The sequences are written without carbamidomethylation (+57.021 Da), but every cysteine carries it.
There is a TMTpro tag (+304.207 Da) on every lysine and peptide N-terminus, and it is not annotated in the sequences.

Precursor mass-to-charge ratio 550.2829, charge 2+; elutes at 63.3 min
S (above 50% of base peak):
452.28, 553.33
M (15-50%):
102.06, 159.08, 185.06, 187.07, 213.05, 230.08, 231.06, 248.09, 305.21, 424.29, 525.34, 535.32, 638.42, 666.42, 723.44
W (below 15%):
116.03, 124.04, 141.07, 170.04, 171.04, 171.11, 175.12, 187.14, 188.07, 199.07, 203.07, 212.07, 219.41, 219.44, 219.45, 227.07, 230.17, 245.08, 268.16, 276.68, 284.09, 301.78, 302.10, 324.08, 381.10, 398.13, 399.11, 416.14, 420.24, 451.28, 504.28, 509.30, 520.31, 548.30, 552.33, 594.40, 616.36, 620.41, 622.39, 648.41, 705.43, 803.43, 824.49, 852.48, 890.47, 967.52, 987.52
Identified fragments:
248.09,y2
452.28,b1
553.33,b2
666.42,b3
723.44,b4
852.48,b5
116.03,y1-NH3
230.08,y2-H2O
231.06,y2-NH3
416.14,y4-H2O
535.32,b2-H2O
648.41,b3-H2O
705.43,b4-H2O
424.29,a1
525.34,a2
638.42,a3
824.49,a5
159.08,GE-CO internal
171.11,LG internal
187.07,GE internal
227.07,ED-H2O internal
245.08,ED internal
284.09,GED-H2O internal
302.10,GED internal
102.06,Imm-E
305.21,cleaved tag
Best candidate: FTLGEDN [0.95]
Formula: C42[13C]7H75N9[15N]2O17
Intensity explained: 71%
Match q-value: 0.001
Neutral mass: 1098.551 Da

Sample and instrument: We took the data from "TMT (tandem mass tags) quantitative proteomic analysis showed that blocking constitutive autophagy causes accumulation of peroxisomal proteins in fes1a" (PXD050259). Source species: Arabidopsis thaliana. Experimental condition: material: seedlings; medium: MS solid medium. The protease used was trypsin. These are HCD spectra acquired on Q Exactive HF.